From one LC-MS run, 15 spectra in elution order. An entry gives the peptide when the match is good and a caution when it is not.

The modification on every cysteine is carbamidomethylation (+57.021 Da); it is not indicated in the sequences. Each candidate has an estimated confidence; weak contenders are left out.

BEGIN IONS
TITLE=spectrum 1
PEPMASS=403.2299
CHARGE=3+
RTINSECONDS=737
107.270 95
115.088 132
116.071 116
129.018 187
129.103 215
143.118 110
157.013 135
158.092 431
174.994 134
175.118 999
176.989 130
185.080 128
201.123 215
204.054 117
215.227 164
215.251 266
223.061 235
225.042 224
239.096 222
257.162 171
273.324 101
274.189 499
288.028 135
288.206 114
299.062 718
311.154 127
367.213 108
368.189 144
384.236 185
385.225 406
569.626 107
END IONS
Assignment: unidentified

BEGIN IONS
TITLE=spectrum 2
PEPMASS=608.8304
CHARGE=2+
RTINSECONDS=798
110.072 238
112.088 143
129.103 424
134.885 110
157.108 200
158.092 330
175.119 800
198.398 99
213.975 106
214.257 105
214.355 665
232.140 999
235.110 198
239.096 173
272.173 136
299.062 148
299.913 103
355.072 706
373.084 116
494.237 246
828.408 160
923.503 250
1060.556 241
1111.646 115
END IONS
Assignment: RHYQTAATLR
How sure: fairly high
Interpreted peaks: 175.119 y1; 158.092 y1-NH3; 923.503 y8; 1060.556 y9; 110.072 Imm-H; 157.108 y1-H2O; 828.408 b7; 112.088 Imm-R-NH3

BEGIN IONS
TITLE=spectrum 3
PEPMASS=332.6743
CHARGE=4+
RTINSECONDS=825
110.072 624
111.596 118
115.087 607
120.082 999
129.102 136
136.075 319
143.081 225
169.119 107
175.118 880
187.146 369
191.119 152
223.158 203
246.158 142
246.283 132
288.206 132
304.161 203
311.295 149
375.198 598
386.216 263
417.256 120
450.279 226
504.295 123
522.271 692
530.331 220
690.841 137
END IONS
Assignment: no confident match

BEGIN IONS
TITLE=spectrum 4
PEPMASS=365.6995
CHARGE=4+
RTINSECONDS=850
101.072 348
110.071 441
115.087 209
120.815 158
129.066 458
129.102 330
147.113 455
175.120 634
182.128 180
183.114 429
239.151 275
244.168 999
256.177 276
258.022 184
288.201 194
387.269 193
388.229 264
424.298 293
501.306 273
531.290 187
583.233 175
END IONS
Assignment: not identified

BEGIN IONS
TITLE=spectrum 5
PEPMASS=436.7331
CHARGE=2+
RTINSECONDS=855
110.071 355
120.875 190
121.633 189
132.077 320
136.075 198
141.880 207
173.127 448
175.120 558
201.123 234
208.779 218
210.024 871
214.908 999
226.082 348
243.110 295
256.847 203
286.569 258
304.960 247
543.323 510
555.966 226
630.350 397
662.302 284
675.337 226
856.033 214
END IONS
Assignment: NQSPLGTR
How sure: medium
Interpreted peaks: 175.120 y1; 543.323 y5; 630.350 y6; 226.082 b2-NH3; 243.110 b2

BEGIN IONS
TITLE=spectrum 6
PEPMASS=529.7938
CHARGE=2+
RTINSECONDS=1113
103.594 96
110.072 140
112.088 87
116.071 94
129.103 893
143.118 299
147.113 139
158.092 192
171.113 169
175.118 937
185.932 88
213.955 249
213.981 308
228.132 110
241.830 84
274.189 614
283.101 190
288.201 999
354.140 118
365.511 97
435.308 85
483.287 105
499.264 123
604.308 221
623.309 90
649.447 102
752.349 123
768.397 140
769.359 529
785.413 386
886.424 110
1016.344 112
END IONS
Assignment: none found

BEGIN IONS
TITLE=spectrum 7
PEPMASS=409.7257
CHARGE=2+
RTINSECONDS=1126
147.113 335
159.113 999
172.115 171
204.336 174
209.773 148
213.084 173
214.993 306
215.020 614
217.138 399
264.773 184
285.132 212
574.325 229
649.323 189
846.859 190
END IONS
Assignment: MIEQGLK
How sure: low
Interpreted peaks: 217.138 a2; 147.113 y1; 574.325 y5

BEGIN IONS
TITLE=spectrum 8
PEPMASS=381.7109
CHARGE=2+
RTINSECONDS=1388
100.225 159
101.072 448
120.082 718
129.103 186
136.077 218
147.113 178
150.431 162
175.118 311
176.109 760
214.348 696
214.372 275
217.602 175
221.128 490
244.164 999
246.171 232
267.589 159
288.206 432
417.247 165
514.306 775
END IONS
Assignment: unknown

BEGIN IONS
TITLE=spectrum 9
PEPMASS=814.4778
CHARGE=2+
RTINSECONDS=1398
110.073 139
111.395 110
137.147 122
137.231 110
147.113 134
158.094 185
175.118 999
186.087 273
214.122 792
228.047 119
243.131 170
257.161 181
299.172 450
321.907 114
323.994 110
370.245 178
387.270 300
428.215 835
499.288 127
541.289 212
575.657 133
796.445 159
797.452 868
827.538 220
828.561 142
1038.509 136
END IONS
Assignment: no reliable match

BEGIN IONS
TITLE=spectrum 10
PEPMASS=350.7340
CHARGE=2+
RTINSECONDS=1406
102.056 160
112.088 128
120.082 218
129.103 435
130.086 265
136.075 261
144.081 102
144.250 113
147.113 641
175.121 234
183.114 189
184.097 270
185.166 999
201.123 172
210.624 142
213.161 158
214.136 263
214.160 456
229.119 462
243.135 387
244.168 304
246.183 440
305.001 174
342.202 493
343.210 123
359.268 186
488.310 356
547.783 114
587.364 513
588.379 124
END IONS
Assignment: no reliable match

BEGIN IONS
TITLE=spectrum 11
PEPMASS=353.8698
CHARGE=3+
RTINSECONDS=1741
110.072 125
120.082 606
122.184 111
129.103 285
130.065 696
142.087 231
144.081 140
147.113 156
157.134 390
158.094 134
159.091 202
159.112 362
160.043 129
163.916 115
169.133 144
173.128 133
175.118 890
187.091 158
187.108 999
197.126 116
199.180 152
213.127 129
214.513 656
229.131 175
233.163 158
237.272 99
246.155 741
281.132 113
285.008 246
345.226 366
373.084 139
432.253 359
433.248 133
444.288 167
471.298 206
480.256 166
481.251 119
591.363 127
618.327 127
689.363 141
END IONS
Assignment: unidentified

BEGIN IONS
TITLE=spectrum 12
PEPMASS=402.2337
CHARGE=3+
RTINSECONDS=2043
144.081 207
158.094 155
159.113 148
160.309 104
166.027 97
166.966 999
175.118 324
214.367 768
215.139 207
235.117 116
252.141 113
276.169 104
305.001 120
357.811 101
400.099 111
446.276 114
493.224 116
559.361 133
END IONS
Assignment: KFVAISTPWR
How sure: medium
Interpreted peaks: 175.118 y1; 158.094 y1-NH3; 559.361 b5; 446.276 b4; 276.169 b2

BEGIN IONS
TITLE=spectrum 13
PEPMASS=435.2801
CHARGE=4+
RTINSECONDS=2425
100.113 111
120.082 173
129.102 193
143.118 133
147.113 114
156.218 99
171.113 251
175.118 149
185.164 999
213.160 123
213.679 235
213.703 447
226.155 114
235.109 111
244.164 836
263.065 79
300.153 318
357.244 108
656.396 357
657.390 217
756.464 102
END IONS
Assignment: no reliable match

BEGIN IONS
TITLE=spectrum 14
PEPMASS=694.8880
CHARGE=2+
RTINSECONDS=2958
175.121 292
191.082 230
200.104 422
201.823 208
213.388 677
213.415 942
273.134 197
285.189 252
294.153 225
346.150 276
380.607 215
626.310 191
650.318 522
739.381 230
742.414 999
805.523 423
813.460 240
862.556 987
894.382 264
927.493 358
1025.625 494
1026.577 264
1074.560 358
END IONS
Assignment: EPHYGPPPLLLR
How sure: fairly high
Interpreted peaks: 862.556 y8; 1025.625 y9; 805.523 y7; 175.121 y1; 346.150 b3-H2O

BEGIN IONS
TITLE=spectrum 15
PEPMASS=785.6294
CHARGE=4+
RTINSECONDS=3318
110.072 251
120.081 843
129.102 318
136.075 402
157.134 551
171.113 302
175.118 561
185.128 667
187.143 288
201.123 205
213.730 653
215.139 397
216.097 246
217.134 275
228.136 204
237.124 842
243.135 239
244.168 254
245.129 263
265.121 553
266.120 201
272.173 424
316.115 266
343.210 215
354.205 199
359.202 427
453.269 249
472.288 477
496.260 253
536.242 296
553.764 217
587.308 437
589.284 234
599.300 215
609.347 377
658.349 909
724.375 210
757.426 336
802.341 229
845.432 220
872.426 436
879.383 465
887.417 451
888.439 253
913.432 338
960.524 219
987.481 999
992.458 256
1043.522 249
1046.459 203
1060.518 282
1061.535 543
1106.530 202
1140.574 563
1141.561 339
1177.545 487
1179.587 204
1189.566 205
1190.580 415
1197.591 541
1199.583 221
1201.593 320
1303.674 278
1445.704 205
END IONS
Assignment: no confident match

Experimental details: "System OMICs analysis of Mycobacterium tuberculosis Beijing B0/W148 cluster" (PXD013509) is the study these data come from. Source organism: Mycobacterium tuberculosis. Cells grown statically in Middlebrook 7H9 with OADC, bead-beating lysis, SDS/DTT, 1D SDS-PAGE, in-gel trypsin digestion (fractionated or total load), C18 cleanup; nano-LC C18 with Q Exactive HF, data-dependent top-25 HCD. Conditions of this sample: material: cells; medium: Middlebrook 7H9 with OADC; extract: whole-cell lysate, in-gel trypsin digest. The peptides result from digestion with trypsin.